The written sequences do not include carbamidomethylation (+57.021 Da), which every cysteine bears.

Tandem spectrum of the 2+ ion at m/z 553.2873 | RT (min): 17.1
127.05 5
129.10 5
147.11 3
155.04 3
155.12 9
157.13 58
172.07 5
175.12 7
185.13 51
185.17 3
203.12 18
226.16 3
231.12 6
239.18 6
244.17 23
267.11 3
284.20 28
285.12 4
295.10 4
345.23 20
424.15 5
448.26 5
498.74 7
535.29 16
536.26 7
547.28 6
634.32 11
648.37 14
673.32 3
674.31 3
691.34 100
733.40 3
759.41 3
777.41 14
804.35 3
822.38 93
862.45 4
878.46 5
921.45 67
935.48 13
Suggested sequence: AIVMGSSDGLR [0.99]
Modified residues: none | Chemical formula: C45H80N14O16S | Monoisotopic mass: 1104.5597 Da | Precursor error: +0.3 ppm | Bonds covered: 7 of 10 | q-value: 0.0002 | Protein: ATP synthase subunit beta (atpD, Q9KNH5)
Assignments: 175.12 (y1), 345.23 (y3), 547.28 (y5), 634.32 (y6), 691.34 (y7), 822.38 (y8), 921.45 (y9), 185.13 (b2), 284.20 (b3), 673.32 (y7-H2O), 674.31 (y7-NH3), 157.13 (a2), 203.12 (int VM-CO), 231.12 (int VM)
Probable second peptide in the scan: GNGTELSGFPK, 2+, precursor 553.78. Ions: 147.11 (y1), 172.07 (b2), 244.17 (y2), 448.26 (y4), 535.29 (y5), 648.37 (y6), 777.41 (y7), 878.46 (y8), 935.48 (y9)

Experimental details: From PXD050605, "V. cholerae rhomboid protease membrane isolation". The origin of the sample is Vibrio cholerae O1 biovar El Tor str. N16961. The sample: strain: N16961; material: membrane fraction; fraction: gel band 10. Protein cleavage by trypsin. Run on Orbitrap Fusion Lumos.